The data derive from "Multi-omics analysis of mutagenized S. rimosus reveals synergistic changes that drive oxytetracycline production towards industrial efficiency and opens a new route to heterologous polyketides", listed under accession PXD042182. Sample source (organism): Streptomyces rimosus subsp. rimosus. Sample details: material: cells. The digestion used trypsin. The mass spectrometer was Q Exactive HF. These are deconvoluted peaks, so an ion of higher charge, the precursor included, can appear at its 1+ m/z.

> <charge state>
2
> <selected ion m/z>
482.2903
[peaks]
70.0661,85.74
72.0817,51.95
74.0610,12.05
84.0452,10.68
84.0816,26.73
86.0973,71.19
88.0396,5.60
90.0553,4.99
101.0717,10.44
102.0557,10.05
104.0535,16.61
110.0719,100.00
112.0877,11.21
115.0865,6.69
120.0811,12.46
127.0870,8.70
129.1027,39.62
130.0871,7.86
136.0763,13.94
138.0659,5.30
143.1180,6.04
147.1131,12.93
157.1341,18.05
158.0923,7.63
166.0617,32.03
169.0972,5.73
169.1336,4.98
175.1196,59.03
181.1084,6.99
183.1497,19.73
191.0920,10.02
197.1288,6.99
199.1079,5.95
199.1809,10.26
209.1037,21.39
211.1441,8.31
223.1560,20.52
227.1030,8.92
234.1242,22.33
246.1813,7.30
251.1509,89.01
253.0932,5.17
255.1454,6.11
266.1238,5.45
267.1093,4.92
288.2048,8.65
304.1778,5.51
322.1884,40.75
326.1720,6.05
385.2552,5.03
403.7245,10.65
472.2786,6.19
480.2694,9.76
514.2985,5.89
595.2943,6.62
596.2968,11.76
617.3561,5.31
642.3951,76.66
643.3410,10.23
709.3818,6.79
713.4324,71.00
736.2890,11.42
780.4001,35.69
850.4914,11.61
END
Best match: LHAPVTAVR
Posterior probability: 0.95
Modifications: none
Molecular formula: C43H74N14O11
Intensity explained: 60%
Backbone bonds with an ion: 4 of 8
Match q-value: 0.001
Neutral mass: 962.566 Da
Residues whose order the peaks leave open: P4-V8
Annotation:
| m/z | ion |
|---|---|
| 70.07 | immonium P |
| 72.08 | immonium V |
| 74.06 | immonium T |
| 86.10 | immonium L/I |
| 110.07 | immonium H |
| 112.09 | immonium R-NH3 |
| 158.09 | y1-NH3+ |
| 169.10 | internal-AP |
| 169.13 | internal-PV-CO |
| 175.12 | y1+ |
| 181.11 | internal-HA-CO |
| 197.13 | internal-PV |
| 209.10 | internal-HA |
| 223.16 | a2+ |
| 251.15 | b2+ |
| 304.18 | b3-H2O+ |
| 322.19 | b3+ |
| 642.40 | y6+ |
| 713.43 | y7+ |
| 850.49 | y8+ |